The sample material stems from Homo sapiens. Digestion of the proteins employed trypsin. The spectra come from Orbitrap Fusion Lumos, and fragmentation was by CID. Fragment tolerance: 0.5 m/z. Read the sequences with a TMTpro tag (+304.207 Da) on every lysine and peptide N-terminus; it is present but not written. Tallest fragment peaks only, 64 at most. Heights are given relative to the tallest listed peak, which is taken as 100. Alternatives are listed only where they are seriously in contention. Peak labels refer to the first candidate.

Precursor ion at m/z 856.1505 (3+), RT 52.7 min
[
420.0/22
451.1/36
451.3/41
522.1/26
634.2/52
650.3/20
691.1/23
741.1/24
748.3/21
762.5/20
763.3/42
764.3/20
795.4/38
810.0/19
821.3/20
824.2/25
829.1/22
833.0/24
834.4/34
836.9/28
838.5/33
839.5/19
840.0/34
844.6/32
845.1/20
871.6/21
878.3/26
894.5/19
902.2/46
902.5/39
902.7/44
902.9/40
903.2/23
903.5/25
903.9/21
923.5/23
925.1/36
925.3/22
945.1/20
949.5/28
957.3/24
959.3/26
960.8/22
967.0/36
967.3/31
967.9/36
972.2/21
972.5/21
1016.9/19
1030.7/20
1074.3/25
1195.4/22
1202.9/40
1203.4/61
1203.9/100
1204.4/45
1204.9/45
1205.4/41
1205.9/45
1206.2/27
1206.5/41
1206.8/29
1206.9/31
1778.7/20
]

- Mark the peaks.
  b1 = 420.0; y1 = 451.3; y2 = 522.1; b3 = 634.2; y3 = 650.3; b4 = 691.1; y4 = 763.3; y4 iso1 = 764.3; b9(2+) = 795.4; y9(2+) = 821.3; b10(2+) = 844.6; y5 = 878.3; b11(2+) = 902.2; b6 = 925.1; b12(2+) or y6-H2O = 959.3; y12(2+) = 967.0; y14(2+) = 1074.3

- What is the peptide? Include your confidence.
  DVDGAYMTKVDLQAK 99%

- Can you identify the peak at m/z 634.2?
  The peak at m/z 634.2 comes from b3, that is, the first 3 residues (DVD), charge 1+.